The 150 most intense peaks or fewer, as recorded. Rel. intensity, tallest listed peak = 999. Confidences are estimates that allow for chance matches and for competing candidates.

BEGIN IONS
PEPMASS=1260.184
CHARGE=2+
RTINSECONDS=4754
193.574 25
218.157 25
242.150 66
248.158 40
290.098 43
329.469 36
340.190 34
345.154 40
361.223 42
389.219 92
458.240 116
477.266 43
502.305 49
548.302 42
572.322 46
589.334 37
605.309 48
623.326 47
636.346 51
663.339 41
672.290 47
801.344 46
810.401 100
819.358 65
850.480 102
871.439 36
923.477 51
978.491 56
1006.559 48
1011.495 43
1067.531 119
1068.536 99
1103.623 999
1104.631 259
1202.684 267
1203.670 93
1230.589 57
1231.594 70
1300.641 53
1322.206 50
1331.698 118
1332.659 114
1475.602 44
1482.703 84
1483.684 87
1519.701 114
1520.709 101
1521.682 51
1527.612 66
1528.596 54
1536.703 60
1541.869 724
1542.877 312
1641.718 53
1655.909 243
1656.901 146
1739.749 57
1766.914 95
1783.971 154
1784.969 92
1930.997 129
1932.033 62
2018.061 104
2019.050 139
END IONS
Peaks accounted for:
1103.62,y(10)+
1541.87,y(14)+
1542.88,y(14)+ M+1
1202.68,y(11)+
1104.63,y(10)+ M+1
1655.91,y(15)+
1783.97,y(16)+
1656.90,y(15)+ M+1
2019.05,y(18)+ M+1
2018.06,y(18)+
850.48,y(7)+
389.22,b(4)+
1784.97,y(16)+ M+1
242.15,b(3)+
978.49,b(9)+
1300.64,b(12)-NH3+
636.35,y(5)+
502.31,b(5)+
1006.56,y(9)+
361.22,a(4)+
589.33,b(6)+
340.19,internal PLE
ID: AGLFLSFQNPLEVPGVTLSNFIR
Estimated confidence: very strong
Close rivals: none found
Elemental formula: C118H183N29O32; Calculated monoisotopic mass: 2518.3584 Da; From protein: FeS assembly ATPase SufC (sufC, E6MIK1); Position in protein: 82-104; Species: Pseudoramibacter alactolyticus

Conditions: Organisms in this study: Anaerostipes caccae and Pseudoramibacter alactolyticus. The protein sample was treated with trypsin for digestion. Measured on Q Exactive (HCD).